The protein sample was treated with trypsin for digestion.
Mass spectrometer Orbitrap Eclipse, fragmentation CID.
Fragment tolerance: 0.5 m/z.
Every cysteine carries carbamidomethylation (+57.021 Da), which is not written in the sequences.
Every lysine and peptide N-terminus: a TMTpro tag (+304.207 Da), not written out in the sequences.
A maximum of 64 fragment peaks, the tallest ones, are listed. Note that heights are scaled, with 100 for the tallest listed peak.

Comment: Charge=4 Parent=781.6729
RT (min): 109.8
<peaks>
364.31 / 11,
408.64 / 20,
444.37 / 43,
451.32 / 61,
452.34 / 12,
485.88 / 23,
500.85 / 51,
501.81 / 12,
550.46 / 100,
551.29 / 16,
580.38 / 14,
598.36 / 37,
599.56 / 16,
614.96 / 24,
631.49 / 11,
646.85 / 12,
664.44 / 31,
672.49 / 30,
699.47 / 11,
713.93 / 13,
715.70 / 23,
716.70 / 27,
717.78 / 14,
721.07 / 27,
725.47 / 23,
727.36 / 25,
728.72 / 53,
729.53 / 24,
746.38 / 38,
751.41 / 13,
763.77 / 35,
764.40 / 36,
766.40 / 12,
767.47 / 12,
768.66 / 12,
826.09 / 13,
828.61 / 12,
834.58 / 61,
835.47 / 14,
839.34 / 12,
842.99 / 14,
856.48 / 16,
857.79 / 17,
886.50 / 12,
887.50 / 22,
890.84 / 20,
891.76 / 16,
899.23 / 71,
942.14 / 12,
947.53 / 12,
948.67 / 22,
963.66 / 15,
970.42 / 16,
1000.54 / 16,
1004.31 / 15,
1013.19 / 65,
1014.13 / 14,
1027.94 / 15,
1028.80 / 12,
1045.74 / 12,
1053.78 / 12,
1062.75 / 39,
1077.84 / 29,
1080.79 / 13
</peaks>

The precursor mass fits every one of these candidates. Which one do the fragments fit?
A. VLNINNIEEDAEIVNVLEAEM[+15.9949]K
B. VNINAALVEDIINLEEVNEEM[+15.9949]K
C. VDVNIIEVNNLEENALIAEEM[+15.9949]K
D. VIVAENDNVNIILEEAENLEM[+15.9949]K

Selected: B, VNINAALVEDIINLEEVNEEM[+15.9949]K. Count the b and y ions that match: 6 for A, 17 for B, 5 for C and 6 for D.

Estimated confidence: 99%
Interpreted peaks: 451.32 [y(1)], 598.36 [y(2)], 727.36 [y(3)], 856.48 [y(4)], 970.42 [y(5)], 664.44 [y(8)(2+)], 834.58 [y(11)(2+)], 948.67 [y(13)(2+)], 1013.19 [y(14)(2+)], 1062.75 [y(15)(2+)], 631.49 [b(3)], 887.50 [b(6)], 1000.54 [b(7)], 728.72 [b(11)(2+)], 899.23 [b(14)(2+)], 963.66 [b(15)(2+)], 1077.84 [b(17)(2+)], 580.38 [y(2)-H2O], 452.34 [y(1) iso1]